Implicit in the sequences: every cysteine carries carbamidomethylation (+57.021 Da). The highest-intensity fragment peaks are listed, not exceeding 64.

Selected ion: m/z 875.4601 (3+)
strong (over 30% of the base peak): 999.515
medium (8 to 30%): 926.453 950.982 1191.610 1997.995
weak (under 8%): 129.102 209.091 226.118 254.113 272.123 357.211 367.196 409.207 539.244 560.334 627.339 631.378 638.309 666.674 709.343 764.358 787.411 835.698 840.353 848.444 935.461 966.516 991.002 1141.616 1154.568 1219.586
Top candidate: NKPSSIPPVDEYRPPVPLVNYDK
Certainty: probable, 90%
Calculated monoisotopic mass: 2623.3646 Da; Precursor error: -2.3 ppm; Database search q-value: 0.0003
Ions assigned: y1-H2O+ at 129.102, b2-NH3+ at 226.118, PSS-H2O internal at 254.113, PSS internal at 272.123, y6-H2O++ at 367.196, PPVD internal at 409.207, y4+ at 539.244, b6+ at 627.339, y5+ at 638.309, y7+ at 848.444, y16++ at 950.982, y17-NH3++ at 991.002, y17++ at 999.515, y10+ at 1141.616, y21++ at 1191.610, y17+ at 1997.995

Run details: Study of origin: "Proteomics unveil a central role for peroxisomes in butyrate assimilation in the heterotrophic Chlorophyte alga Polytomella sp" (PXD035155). The sample analysed here came from Polytomella sp. SAG 198.80. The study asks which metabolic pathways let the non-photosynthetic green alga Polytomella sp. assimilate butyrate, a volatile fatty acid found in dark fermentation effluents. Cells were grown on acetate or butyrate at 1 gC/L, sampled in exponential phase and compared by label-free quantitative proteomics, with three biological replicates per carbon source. Experimental condition: strain: SAG 198.80; material: cells; medium: HBP medium with butyrate (1 gC/L); time: exponential growth phase. enzyme=trypsin. Data were collected on Q Exactive HF.